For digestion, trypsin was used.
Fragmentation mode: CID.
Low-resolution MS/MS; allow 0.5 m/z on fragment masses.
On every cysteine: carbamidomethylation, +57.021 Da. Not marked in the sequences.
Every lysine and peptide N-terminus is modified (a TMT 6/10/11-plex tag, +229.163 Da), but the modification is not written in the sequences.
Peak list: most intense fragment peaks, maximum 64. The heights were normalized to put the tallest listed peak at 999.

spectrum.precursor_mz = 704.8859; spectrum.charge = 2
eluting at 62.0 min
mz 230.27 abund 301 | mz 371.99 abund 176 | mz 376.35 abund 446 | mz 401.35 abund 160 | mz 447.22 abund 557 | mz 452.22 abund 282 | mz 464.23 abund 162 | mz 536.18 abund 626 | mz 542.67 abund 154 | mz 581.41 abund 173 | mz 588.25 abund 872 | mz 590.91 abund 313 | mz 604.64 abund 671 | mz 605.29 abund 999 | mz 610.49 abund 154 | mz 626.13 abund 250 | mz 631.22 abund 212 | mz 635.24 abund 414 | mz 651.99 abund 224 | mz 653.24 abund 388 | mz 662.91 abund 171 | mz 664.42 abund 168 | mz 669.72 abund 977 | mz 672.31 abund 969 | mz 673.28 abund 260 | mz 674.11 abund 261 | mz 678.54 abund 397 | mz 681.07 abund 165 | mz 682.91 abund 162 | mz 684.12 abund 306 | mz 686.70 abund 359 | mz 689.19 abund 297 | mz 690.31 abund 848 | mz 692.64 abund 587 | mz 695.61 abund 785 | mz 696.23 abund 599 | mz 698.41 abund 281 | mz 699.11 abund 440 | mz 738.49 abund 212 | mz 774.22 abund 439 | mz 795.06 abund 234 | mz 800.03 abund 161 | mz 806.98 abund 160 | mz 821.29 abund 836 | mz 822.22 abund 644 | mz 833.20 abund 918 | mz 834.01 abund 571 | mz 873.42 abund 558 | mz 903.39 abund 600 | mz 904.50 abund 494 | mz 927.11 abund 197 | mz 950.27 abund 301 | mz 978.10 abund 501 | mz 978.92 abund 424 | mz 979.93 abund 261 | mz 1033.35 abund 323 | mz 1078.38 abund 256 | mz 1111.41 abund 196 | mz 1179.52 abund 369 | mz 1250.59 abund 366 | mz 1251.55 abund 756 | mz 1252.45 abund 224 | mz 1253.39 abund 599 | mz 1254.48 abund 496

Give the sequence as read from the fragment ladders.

Since the precursor at m/z 704.8859 has charge 2+, its neutral mass is 1407.757 Da.

From the C-terminus, the y series, with water plus one proton (19.018) as its origin:
y1 376.35: +357.33 = K(+229.16)
y2 536.18: +159.83 = C(+57.02)
y3 635.24: +99.06 = V
y4 821.29: +186.05 = W
y5 950.27: +128.98 = E
y6 1078.38: +128.11 = Q
From the last y ion to the whole peptide (MH+): 330.38 = T with the terminal +229.16

In the b series, reading runs from the N-terminus and begins at a proton (1.007):
b(n) 588.25: +587.24 = an open gap
b(n) 774.22: +185.97 = W
b(n) 873.42: +99.20 = V
b(n) 1033.35: +159.93 = C(+57.02)
From the last b ion to the whole peptide (MH+ - H2O): 357.40 = K(+229.16)

TQEWVCK, calculated mass 1407.759 Da, is the peptide that was matched.

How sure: 99%
What each peak is: 376.35 = y1 | 536.18 = y2 | 588.25 = b3 | 635.24 = y3 | 695.61 = parent-H2O^2+ | 774.22 = b4 | 821.29 = y4 | 873.42 = b5 | 950.27 = y5 | 1033.35 = b6 | 1078.38 = y6